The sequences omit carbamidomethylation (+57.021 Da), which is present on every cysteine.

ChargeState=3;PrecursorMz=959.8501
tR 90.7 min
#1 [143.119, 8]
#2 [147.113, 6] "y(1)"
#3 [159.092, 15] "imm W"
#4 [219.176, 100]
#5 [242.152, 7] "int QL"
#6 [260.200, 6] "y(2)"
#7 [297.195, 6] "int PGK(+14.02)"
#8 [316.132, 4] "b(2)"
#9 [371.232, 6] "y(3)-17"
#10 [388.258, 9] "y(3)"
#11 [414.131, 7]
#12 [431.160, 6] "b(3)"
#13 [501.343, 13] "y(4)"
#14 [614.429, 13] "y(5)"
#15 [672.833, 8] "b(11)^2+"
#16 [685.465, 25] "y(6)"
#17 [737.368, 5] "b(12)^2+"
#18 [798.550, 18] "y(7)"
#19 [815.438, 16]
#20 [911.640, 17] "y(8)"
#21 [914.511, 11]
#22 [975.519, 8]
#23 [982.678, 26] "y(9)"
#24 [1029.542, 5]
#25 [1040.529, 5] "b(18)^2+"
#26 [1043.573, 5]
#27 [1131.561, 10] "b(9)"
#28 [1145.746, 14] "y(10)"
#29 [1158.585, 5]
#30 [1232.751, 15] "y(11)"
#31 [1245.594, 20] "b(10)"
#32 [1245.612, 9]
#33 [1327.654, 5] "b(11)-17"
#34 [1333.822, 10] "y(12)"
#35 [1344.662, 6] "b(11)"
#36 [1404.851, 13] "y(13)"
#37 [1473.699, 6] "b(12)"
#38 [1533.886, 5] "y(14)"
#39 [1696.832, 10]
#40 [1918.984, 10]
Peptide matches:
* WEDPGK(+14.02)QLYNVEATSYALLALLQLK (80%)
Neutral mass: 2876.528 Da

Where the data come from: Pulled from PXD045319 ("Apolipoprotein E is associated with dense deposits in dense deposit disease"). Species of origin: Homo sapiens. FFPE kidney sections; glomeruli laser-microdissected, heat-extracted in Tris/zwittergent, reduced (TCEP), alkylated, trypsin/LysC digested; nanoLC C18 80-min gradient, DDA on Orbitrap Exploris 480 or Q Exactive HF. Recorded for this sample: material: laser-microdissected glomeruli (FFPE kidney biopsy); clinical group: dense deposit disease. Enzyme: trypsin.